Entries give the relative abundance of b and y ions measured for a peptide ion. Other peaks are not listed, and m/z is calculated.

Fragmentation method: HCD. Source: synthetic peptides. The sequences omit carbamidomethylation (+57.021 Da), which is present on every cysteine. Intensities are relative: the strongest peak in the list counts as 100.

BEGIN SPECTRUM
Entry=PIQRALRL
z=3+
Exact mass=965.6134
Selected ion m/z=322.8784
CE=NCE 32
Ion m/z | Intensity | ion
----- | ----- | -----
378.746 | 100 | y6++
435.288 | 34 | y7++
472.324 | 9 | y4
288.203 | 4 | y2
401.287 | 3 | y3
132.102 | 2 | y1
314.716 | 1 | y5++
END SPECTRUM

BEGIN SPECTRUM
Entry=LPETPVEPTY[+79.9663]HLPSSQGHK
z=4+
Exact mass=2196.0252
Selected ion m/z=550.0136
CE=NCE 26
Ion m/z | Intensity | ion
----- | ----- | -----
716.324 | 100 | y12++
477.885 | 53 | y12+++
637.356 | 32 | b6
538.287 | 13 | b5
740.369 | 12 | y7
441.234 | 9 | b4
766.398 | 9 | b7
695.321 | 8 | y18+++
780.846 | 8 | y13++
370.688 | 6 | y7++
586.273 | 6 | y15+++
667.798 | 6 | y11++
617.274 | 4 | y10++
556.284 | 2 | y5
147.113 | 1 | y1
830.380 | 1 | y14++
853.453 | 1 | y8
878.906 | 1 | y15++
929.430 | 1 | y16++
END SPECTRUM

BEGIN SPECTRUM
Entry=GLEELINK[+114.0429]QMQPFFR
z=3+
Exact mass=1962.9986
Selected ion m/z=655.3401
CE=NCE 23
Ion m/z | Intensity | ion
----- | ----- | -----
566.309 | 100 | y4
711.869 | 74 | y10++
897.454 | 67 | y13++
832.932 | 55 | y12++
171.113 | 36 | b2
768.411 | 35 | y11++
694.367 | 34 | y5
542.282 | 33 | b5
825.408 | 32 | y6
300.155 | 17 | b3
598.306 | 17 | y8++
769.409 | 17 | b7
283.658 | 15 | y4++
570.306 | 15 | b9++
429.198 | 12 | b4
477.237 | 11 | y7++
635.827 | 11 | b10++
953.466 | 10 | y7
699.856 | 9 | b11++
1139.605 | 9 | b9
175.119 | 5 | y1
322.187 | 5 | y2
347.687 | 5 | y5++
END SPECTRUM

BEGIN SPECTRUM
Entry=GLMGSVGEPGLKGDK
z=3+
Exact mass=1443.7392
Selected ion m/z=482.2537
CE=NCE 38
Ion m/z | Intensity | ion
----- | ----- | -----
714.414 | 100 | y7
357.711 | 31 | y7++
900.479 | 31 | y9
447.256 | 21 | y4
171.113 | 20 | b2
319.161 | 18 | y3
617.362 | 14 | y6
147.113 | 12 | y1
560.340 | 6 | y5
450.743 | 4 | y9++
500.277 | 4 | y10++
999.547 | 4 | y10
262.140 | 3 | y2
572.304 | 3 | y12++
843.457 | 3 | y8
1143.600 | 3 | y12
302.153 | 2 | b3
543.793 | 2 | y11++
1086.579 | 1 | y11
END SPECTRUM

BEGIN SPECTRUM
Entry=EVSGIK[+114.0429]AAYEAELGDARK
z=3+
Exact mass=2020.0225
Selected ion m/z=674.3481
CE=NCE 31
Ion m/z | Intensity | ion
----- | ----- | -----
546.299 | 100 | y5
896.963 | 77 | y16++
768.394 | 75 | y13++
659.383 | 65 | y6
374.251 | 59 | y3
859.463 | 56 | y8
788.426 | 47 | y7
647.325 | 34 | y12++
853.447 | 30 | y15++
229.118 | 29 | b2
988.506 | 28 | y9
1222.606 | 20 | y11
1293.643 | 20 | y12
1151.569 | 19 | y10
430.235 | 17 | y8++
330.195 | 14 | y6++
824.936 | 14 | y14++
489.278 | 13 | y4
576.288 | 11 | y10++
611.807 | 11 | y11++
486.256 | 8 | b5
494.757 | 8 | y9++
394.717 | 6 | y7++
373.172 | 5 | b4
870.468 | 5 | b8
147.113 | 4 | y1
273.653 | 4 | y5++
303.214 | 4 | y2
581.791 | 4 | b10++
1033.531 | 4 | b9
1162.574 | 4 | b10
316.150 | 3 | b3
799.431 | 3 | b7
946.497 | 3 | y17++
1233.611 | 3 | b11
728.394 | 2 | b6
END SPECTRUM

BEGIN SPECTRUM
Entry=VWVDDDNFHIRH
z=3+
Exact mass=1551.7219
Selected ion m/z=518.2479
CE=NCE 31
Ion m/z | Intensity | ion
----- | ----- | -----
634.294 | 100 | y10++
286.155 | 74 | b2
156.077 | 71 | y1
584.760 | 42 | y9++
527.247 | 21 | y8++
312.178 | 19 | y2
727.334 | 19 | y11++
562.321 | 17 | y4
425.262 | 15 | y3
412.220 | 10 | y6++
469.733 | 10 | y7++
1168.513 | 10 | y9
385.223 | 8 | b3
709.389 | 7 | y5
1053.486 | 7 | y8
823.432 | 5 | y6
938.459 | 5 | y7
END SPECTRUM

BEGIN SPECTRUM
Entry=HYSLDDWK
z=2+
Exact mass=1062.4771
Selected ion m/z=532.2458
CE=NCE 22
Ion m/z | Intensity | ion
----- | ----- | -----
333.192 | 100 | y2
731.299 | 64 | b6
301.130 | 38 | b2
763.362 | 25 | y6
926.425 | 18 | y7
147.113 | 11 | y1
448.219 | 9 | y3
616.273 | 9 | b5
917.379 | 7 | b7
388.162 | 2 | b3
676.330 | 2 | y5
501.246 | 1 | b4
563.246 | 1 | y4
END SPECTRUM

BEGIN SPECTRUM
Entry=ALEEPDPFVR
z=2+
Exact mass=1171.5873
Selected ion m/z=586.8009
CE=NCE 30
Ion m/z | Intensity | ion
----- | ----- | -----
518.309 | 100 | y4
730.388 | 93 | y6
185.128 | 51 | b2
988.473 | 38 | y8
365.698 | 30 | y6++
859.431 | 28 | y7
314.171 | 22 | b3
175.119 | 14 | y1
443.214 | 7 | b4
633.336 | 5 | y5
274.187 | 3 | y2
540.266 | 2 | b5
551.282 | 1 | y9++
END SPECTRUM

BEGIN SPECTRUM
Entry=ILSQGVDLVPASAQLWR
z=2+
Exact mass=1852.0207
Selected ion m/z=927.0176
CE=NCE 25
Ion m/z | Intensity | ion
----- | ----- | -----
928.500 | 100 | y8
1255.679 | 16 | y11
1027.568 | 15 | y9
925.535 | 14 | b9
826.467 | 8 | b8
713.383 | 7 | b7
598.356 | 6 | b6
1411.769 | 6 | y13
227.175 | 5 | b2
1140.652 | 5 | y10
813.934 | 4 | y15++
361.198 | 3 | y2
760.410 | 3 | y6
1354.748 | 3 | y12
175.119 | 2 | y1
442.266 | 2 | b4
474.282 | 2 | y3
499.287 | 2 | b5
602.341 | 2 | y4
673.378 | 2 | y5
770.418 | 2 | y14++
314.207 | 1 | b3
831.447 | 1 | y7
1626.860 | 1 | y15
END SPECTRUM